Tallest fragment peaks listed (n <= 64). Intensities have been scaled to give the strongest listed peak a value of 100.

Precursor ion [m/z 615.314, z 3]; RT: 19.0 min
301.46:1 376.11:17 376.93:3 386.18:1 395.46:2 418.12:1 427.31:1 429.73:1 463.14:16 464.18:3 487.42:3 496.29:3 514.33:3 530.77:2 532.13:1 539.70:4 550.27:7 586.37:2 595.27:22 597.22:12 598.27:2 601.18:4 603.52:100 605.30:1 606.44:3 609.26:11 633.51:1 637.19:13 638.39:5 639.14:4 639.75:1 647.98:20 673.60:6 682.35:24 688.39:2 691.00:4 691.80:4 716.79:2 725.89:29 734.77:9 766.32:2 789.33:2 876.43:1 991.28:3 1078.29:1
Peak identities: 376.11 y1+ +K[TMT6plex], 463.14 y2+ +S, 550.27 y3+ +S, 637.19 y4+ +S, 991.28 b8+, 496.29 b8++, 539.70 b9++ +S, 647.98 b11++ +ES, 734.77 b13++ +SS, 595.27 b10-H2O++, 682.35 b12-H2O++, 725.89 b13-H2O++, 609.26 parent-H2O+++, 376.93 y1+ iso1, 464.18 y2+ iso1, 638.39 y4+ iso1
Match: [TMT6plex]-GVTSNTSDSESSSK[TMT6plex]
ID confidence: secure, 99%
Modified residues: a TMT 6/10/11-plex tag on the N-terminus and a TMT 6/10/11-plex tag on K14; Chemical formula: C68[13C]8H128N18[15N]2O32; Calculated monoisotopic mass: 1842.9213 Da; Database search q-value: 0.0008; Neutral mass: 1842.920 Da; Residues the ladder does not order: G1-D8

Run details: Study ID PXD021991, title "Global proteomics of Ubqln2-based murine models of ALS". Species in the dataset: Homo sapiens and Mus musculus. Sample details: material: hippocampus; tmt channels: Ubqln2 knockout and wild type littermates mixed; method: TMT10-plex SPS-MS3, Orbitrap Fusion; fraction: 10. Peptides were generated by digestion with trypsin. Method used for fragmentation: CID. The fragment scans are low resolution (about ±0.5 m/z).